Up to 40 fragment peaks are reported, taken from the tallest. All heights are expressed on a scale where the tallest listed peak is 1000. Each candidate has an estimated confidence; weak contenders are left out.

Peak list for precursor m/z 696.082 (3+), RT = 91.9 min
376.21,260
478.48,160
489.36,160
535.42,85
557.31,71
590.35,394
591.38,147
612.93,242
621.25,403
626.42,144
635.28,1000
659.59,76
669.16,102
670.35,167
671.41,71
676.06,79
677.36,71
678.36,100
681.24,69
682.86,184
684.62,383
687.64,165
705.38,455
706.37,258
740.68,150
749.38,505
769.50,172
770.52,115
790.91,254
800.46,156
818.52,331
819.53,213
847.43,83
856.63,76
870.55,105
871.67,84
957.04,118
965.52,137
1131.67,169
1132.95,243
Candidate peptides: {"(+229.16)-DVLLVTFNHLDTIK(+229.16)": 0.99}
Formula: C91[13C]8H162N20[15N]2O26
Calculated mass: 2085.2240 Da
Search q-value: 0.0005
Order taken from the database: D1-L3
Annotation:
376.21,y1
478.48,y6^2+
489.36,y2
535.42,y7^2+
557.31,b3
590.35,y3
591.38,y3 iso1
635.28,b9^2+
659.59,y9^2+
670.35,b4
671.41,b4 iso1
682.86,b10-NH3^2+ or b10-H2O^2+
705.38,y4
706.37,y4 iso1
749.38,b11^2+
769.50,b5
790.91,b12-NH3^2+ or b12-H2O^2+
800.46,y5-H2O
818.52,y5
819.53,y5 iso1
847.43,b13-NH3^2+ or b13-H2O^2+
870.55,b6
1131.67,b8

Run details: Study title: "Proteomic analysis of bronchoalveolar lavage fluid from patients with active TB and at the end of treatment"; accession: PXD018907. Taxonomy: Homo sapiens. Sample details: material: bronchoalveolar lavage fluid supernatant; mixed groups: active TB pretreatment and end of treatment in one TMT set; extract: albumin and IgG depleted, C18 StageTip fractionated peptides; fraction: fraction 8. Proteolysis: trypsin. For these measurements the instrument was Orbitrap Fusion Lumos and fragmentation was done by CID. Expect fragment mass errors of up to 0.5 m/z.